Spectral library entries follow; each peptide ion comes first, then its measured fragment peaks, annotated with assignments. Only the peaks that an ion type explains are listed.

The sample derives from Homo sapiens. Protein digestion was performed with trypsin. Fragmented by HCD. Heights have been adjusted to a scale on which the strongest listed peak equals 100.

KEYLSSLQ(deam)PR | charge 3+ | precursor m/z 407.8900
136.077 14 immonium Y
158.094 3 y1-NH3
173.130 11 internal LS-CO
175.120 27 y1
201.125 4 internal LS
240.136 4 b2-H2O
255.147 14 y2-NH3
258.147 8 b2
272.174 100 y2
383.207 11 y3-H2O
401.217 31 y3
403.203 8 b3-H2O
421.212 20 b3
506.301 3 a4
514.303 26 y4
534.297 15 b4
601.334 18 y5
603.320 10 b5-H2O
670.357 2 y6-H2O
688.372 8 y6
690.351 10 b6-H2O
708.362 7 b6
Match confidence: 0.99

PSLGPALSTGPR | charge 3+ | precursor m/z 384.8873
157.098 3 a2
161.094 4 internal ST-CO
167.083 3 b2-H2O
175.120 11 y1
185.094 4 b2
189.088 4 internal ST
226.121 7 internal GPA
250.136 3 y5-H2O^2
255.147 13 y2-NH3
268.167 3 internal LGP
272.174 14 y2
280.168 3 b3-H2O
298.179 3 b3
312.170 8 y3-NH3
329.196 43 y3
337.189 3 b4-H2O
339.205 10 internal LGPA
355.201 34 b4
390.724 8 y8-H2O^2
430.245 42 y4
495.296 19 a6
499.269 3 y5-H2O
500.252 3 y5-NH3
505.281 26 b6-H2O
517.278 100 y5
523.292 57 b6
608.381 3 a7
612.351 7 y6-H2O
630.360 14 y6
636.378 8 b7
Match confidence: 0.99

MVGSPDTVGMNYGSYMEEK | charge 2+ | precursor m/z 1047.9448
104.053 6 immonium M
129.103 4 y1-H2O
136.076 7 immonium Y
147.112 6 y1
203.121 47 a2
213.087 11 internal PD
231.116 32 b2
258.146 4 y2-H2O
276.156 5 y2
288.137 19 b3
296.124 4 internal PDT-H2O
314.135 11 internal PDT
347.173 9 a4
357.156 5 b4-H2O
375.168 26 b4
387.188 4 y3-H2O
405.197 5 y3
536.239 14 y4
587.255 4 b6
670.282 6 b7-H2O
688.298 5 b7
699.300 15 y5
769.348 12 b8-H2O
786.333 5 y6
787.352 10 b8
843.354 24 y7
851.852 9 y15-H2O^2
860.867 45 y15^2
904.377 12 y16^2
932.885 5 y17^2
1006.415 22 y8
1039.436 12 p-NH3^2
1120.463 30 y9
1251.492 14 y10
1252.511 5 b12
1308.523 100 y11
1407.606 23 y12
1508.638 10 y13
1720.732 34 y15
Match confidence: 0.99

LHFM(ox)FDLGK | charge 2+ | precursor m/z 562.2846
104.053 5 immonium M
110.072 98 immonium H
120.081 28 immonium F
129.102 29 y1-H2O
130.086 22 y1-NH3
147.112 26 y1
186.123 6 y2-H2O
187.108 5 y2-NH3
204.133 42 y2
223.156 32 a2
251.150 100 b2
257.139 7 internal HF-CO
285.134 14 internal HF
295.111 5 internal FM(ox)
317.218 41 y3
398.217 23 b3
432.244 7 y4
473.742 26 y8-CH4SO^2
505.742 36 y8^2
579.313 7 y5
662.346 8 y6-CH4SO
726.347 8 y6
807.340 15 b6
809.415 51 y7-CH4SO
873.415 43 y7
920.435 6 b7
Match confidence: 0.99

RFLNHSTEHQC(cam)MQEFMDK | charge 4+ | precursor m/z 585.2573
120.080 44 immonium F
129.101 90 y1-H2O
130.085 38 y1-NH3
133.042 11 immonium C(cam)
147.112 53 y1
244.127 21 y2-H2O
258.106 14 internal QE
262.138 80 y2
304.175 11 b2
326.170 13 b5-NH3^2
334.682 25 b5^2
369.193 11 b6-H2O^2
378.198 13 b6^2
393.176 26 y3
417.256 16 b3
417.535 19 b10^3
419.715 18 b7-H2O^2
470.877 35 b11^3
484.238 10 b8-H2O^2
493.241 24 b8^2
503.305 18 a4
514.560 12 b12^3
531.299 100 b4
540.244 32 y4
553.261 13 b9-NH3^2
561.770 29 b9^2
599.736 12 y9-H2O^2
625.799 23 b10^2
626.302 23 b10^2 isotope
669.286 26 y5
705.814 24 b11^2
706.313 25 b11^2 isotope
771.339 13 b12^2
780.312 16 y6-NH3
797.347 11 y6
891.377 13 b14-NH3^2
899.884 14 b14^2
928.382 21 y7
985.475 28 b8
1088.411 19 y8
Match confidence: 0.99